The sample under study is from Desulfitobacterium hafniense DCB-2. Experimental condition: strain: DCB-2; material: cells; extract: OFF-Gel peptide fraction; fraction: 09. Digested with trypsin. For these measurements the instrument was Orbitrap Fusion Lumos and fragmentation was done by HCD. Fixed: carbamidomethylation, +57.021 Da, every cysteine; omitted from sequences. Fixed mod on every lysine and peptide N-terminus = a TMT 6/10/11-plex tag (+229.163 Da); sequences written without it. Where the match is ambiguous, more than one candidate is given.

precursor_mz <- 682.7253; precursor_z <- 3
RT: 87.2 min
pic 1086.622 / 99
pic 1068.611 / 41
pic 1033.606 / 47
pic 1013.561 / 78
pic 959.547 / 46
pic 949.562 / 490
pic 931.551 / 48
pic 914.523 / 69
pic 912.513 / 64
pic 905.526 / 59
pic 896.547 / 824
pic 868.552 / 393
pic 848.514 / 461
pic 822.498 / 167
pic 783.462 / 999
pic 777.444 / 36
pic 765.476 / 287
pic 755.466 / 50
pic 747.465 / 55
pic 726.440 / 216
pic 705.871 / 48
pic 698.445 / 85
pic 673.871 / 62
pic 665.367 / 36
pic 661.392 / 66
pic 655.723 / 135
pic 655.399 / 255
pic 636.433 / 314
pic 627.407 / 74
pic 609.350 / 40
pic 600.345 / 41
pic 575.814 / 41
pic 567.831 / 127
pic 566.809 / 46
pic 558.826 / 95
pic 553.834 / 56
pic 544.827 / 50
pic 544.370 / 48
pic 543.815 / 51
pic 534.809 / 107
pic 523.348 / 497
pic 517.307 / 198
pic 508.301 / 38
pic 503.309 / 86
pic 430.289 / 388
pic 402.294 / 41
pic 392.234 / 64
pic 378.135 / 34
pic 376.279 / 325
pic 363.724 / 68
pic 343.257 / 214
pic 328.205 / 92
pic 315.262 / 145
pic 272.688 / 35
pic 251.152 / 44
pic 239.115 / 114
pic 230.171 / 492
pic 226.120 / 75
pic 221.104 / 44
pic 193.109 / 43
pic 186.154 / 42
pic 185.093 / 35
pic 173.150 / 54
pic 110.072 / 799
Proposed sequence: ISPQAGLHTM(ox)ELFK
Posterior probability: 0.99
Precursor mass error: +7.6 ppm
Matched intensity: 85%
Source protein: Nitrate reductase (napA, B8G227)
Taxon: Desulfitobacterium hafniense
Order not fixed by the main ion series: P3-Q4
Assignments: 783.462 [b6], 896.547 [b7], 110.072 [imm. H], 523.348 [y2], 230.171 [whole tag], 949.562 [y6-64], 848.514 [y5-64], 868.552 [a7], 430.289 [b2], 376.279 [y1], 636.433 [y3], 765.476 [y4], 655.399 [b4], 726.440 [b5], 343.257 [b1], 517.307 [b8^2+], 315.262 [a1], 567.831 [b9^2+], 239.115 [internal HT], 1086.622 [y7-64], 558.826 [b9-18^2+], 698.445 [a5], 1013.561 [y6], 226.120 [internal PQ], 627.407 [a4], 661.392 [prec-64^3+], 912.513 [y5], 747.465 [y4-18], 543.815 [y7-64^2+], 755.466 [a6], 705.871 [b11^2+], 1033.606 [b8], 566.809 [y7-18^2+], 221.104 [internal HT-18], 251.152 [internal LH], 575.814 [y7^2+], 402.294 [a2], 508.301 [b8-18^2+], 185.093 [internal SP], 378.135 [internal TM(ox)E]